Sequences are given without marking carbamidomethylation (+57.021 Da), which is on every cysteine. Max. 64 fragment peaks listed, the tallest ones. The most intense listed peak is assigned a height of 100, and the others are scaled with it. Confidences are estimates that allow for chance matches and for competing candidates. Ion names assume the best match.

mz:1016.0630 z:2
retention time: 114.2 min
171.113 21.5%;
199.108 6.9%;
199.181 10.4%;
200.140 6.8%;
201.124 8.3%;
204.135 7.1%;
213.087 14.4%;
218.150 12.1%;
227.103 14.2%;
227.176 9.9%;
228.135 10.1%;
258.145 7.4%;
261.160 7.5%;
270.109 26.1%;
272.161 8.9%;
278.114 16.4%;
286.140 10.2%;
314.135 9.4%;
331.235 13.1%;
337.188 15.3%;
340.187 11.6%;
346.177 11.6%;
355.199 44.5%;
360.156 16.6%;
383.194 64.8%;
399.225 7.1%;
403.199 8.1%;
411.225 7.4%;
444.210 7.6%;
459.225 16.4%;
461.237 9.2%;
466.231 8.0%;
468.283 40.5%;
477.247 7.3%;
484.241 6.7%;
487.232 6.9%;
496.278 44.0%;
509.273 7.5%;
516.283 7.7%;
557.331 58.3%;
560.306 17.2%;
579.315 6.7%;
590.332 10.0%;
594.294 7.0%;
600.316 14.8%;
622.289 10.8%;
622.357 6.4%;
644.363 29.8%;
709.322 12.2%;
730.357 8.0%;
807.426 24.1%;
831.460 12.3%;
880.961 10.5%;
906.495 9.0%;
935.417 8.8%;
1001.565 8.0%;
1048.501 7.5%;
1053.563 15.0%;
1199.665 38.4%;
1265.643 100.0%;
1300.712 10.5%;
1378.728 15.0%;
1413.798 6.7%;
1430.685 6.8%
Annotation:
204.135  y2
278.114  b3
444.210  y4-NH3
461.237  y4
487.232  b6-H2O
560.306  y5
600.316  b7-H2O
831.460  y8
1001.565  y10
1199.665  y12
1300.712  y13
1413.798  y14
Ranking:
* GYGLGGILTPTGLGTIVQEGK, 90%
Modified residues: none; Monoisotopic mass: 2030.1048 Da; Intensity explained: 15%; Cleavages seen: 9 of 20; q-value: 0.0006; Protein: 3-oxoacid CoA-transferase, A subunit (ctfA, D5RCS0); Measured neutral mass: 2030.111 Da; Stretches of unproven order: G1-G3, L4-I7, P10-T11, G12-L13, G14-I16, Q18-E19, G20-K21

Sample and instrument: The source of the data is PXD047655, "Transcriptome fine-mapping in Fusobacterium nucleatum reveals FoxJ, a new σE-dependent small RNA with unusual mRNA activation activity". Source species: Fusobacterium nucleatum subsp. nucleatum ATCC 23726. The sample: strain: ATCC 23726; material: cells; genome: NZ_CP028109.1. The sample was digested using trypsin. The measurements used Orbitrap Fusion as the mass spectrometer and HCD for fragmentation.